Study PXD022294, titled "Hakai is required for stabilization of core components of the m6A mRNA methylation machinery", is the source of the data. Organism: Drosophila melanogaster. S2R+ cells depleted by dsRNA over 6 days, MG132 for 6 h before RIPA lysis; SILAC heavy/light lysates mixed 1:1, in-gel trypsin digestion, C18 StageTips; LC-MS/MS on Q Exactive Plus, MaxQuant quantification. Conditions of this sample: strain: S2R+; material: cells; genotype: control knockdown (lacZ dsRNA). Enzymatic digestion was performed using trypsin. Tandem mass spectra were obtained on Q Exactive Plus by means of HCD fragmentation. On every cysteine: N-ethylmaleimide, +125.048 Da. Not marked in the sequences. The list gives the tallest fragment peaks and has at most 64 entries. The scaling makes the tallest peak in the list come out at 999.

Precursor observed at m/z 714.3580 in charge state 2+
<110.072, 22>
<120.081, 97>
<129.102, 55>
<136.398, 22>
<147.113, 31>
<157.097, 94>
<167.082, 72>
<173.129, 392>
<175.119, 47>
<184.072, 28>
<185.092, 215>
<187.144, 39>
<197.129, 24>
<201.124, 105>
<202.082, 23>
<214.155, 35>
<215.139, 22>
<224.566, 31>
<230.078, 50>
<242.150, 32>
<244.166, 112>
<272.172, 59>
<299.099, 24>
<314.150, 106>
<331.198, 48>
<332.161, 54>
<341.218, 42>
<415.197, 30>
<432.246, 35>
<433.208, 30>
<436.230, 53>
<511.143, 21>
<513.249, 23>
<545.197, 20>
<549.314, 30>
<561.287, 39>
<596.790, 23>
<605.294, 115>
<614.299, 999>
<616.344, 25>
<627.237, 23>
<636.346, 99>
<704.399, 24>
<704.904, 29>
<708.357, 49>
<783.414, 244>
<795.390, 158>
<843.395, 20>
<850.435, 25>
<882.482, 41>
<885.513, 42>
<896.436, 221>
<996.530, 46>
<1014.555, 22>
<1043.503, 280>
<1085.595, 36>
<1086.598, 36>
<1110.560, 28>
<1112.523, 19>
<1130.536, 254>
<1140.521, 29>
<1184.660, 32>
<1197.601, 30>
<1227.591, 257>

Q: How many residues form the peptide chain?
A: Residues: 13.

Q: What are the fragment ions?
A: y1 +K at 147.113, y2 +P at 244.166, y3 +S at 331.198, y4 +T at 432.246, y5 +E at 561.287, y6 +F at 708.357, y7 +S at 795.390, y8 +T at 896.436, y9 +F at 1043.503, y10 +S at 1130.536, y11 +P at 1227.591, y11++ at 614.299, b2 +SL at 201.124, y1-H2O at 129.102, y9-H2O++ at 513.249, y10-H2O at 1112.523, y11-H2O++ at 605.294, a2 at 173.129, internal PS-CO at 157.097, internal PS-H2O at 167.082, internal PS at 185.092, internal PSF-H2O at 314.150, internal PSF at 332.161, internal PSFT at 433.208, Imm-F at 120.081

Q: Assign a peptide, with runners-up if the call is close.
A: {"SLPSFTSFETSPK": "99%"}

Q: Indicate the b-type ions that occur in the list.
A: b2.

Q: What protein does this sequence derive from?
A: DNA-directed RNA polymerase I subunit RPA1 (RpI1, P91875), residues 912 to 924.